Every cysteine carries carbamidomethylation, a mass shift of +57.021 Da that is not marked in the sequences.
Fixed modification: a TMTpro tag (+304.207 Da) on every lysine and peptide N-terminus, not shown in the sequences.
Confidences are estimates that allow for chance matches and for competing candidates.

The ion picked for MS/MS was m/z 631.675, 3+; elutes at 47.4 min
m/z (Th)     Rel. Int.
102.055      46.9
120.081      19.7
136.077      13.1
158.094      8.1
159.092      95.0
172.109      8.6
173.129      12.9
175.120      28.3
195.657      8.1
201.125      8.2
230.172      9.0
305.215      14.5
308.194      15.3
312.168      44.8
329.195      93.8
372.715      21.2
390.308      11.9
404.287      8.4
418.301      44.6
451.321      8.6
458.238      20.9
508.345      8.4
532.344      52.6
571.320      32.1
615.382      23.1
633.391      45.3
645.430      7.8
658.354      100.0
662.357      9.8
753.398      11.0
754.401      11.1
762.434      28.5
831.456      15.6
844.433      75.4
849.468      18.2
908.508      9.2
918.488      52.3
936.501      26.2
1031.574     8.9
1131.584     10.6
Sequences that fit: {"INTESSLWSLEPGR": "near certain, 99%"}
Elemental formula: C77[13C]7H134N20[15N]2O27 | Calculated monoisotopic mass: 1891.9964 Da | Bond coverage: 12 of 13 | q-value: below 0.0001 | Taxon: Mus musculus | Neutral mass: 1892.003 Da
Fragment annotation: 102.055 -> imm E, 158.094 -> y1-NH3, 159.092 -> imm W, 173.129 -> internal SL-CO, 175.120 -> y1, 201.125 -> internal SL, 305.215 -> intact tag, 312.168 -> y3-NH3, 329.195 -> y3, 390.308 -> a1, 418.301 -> b1, 458.238 -> y4, 532.344 -> b2, 571.320 -> y5, 615.382 -> b3-H2O, 633.391 -> b3, 658.354 -> y6, 762.434 -> b4, 831.456 -> b5-H2O, 844.433 -> y7, 849.468 -> b5, 908.508 -> a6, 918.488 -> b6-H2O, 936.501 -> b6, 1031.574 -> b7-H2O, 1131.584 -> y10

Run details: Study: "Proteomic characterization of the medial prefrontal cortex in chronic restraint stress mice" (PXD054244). The analysed material came from Mus musculus. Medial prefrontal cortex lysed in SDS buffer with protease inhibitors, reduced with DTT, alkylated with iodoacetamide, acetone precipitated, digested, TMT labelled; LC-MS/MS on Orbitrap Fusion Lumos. Conditions of this sample: material: medial prefrontal cortex. The peptides result from digestion with trypsin. The data come from Orbitrap Fusion Lumos.